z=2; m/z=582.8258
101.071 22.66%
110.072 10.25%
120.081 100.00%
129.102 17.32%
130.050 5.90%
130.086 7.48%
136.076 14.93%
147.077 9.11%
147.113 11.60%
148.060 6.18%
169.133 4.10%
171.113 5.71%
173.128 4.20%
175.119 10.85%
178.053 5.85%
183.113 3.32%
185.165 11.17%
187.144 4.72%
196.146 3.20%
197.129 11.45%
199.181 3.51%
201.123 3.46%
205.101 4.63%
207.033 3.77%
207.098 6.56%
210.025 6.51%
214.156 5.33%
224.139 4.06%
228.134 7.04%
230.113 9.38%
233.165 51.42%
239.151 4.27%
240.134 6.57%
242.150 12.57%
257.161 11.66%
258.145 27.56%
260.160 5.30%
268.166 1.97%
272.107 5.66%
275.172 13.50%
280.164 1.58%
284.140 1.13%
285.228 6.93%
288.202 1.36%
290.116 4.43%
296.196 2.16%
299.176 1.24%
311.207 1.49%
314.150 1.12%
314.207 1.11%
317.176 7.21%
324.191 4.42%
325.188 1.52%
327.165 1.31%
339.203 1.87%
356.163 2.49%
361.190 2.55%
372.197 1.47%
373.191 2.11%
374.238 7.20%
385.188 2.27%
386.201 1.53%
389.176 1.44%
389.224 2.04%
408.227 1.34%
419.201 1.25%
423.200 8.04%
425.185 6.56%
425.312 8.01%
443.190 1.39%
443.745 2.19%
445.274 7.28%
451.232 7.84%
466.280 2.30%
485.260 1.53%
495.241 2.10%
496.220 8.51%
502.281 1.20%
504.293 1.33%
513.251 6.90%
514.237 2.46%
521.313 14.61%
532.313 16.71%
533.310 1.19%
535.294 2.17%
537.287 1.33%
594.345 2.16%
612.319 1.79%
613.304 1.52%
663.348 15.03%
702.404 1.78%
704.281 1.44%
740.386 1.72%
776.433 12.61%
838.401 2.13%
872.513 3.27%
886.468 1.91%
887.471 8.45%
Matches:
* FLQLMSAVQK, 0.99
Chemical formula: C53H89N13O14S | Precursor error: -0.2 ppm | Explained intensity: 56% | Bond coverage: 7 of 9 | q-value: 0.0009 | Observed mass: 1163.637 Da | Order not fixed by the main ion series: F1-Q3
Assignments: imm Q 101.071 | imm F 120.081 | y1-H2O 129.102 | y1-NH3 130.086 | y1 147.113 | int AV 171.113 | int LQ-CO 214.156 | int VQ 228.134 | a2 233.165 | int LQ 242.150 | y2-H2O 257.161 | y2-NH3 258.145 | int MSA-H2O 272.107 | y2 275.172 | int MSA 290.116 | b3-NH3 372.197 | int QLM 373.191 | y3 374.238 | int SAVQ 386.201 | b3 389.224 | y8-H2O++ 443.745 | y4 445.274 | y5 532.313 | y6 663.348 | y7 776.433 | y8-H2O 886.468 | y8-NH3 887.471

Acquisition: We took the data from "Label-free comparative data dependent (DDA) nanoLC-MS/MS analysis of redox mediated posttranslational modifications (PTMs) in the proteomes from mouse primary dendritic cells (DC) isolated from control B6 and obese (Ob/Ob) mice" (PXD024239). The sample is from Mus musculus. The study asks whether obesity and type 2 diabetes-like metabolic conditions increase glycation, glycoxidation and carbonylation of proteins in antigen presenting cells. Dendritic cells were isolated from leptin-deficient Ob/Ob mice and age-matched C57BL/6 controls in biological triplicates, and label-free bottom-up proteomics mapped redox-mediated post-translational modifications. The enzyme used for digestion was trypsin. Measured on Q Exactive HF.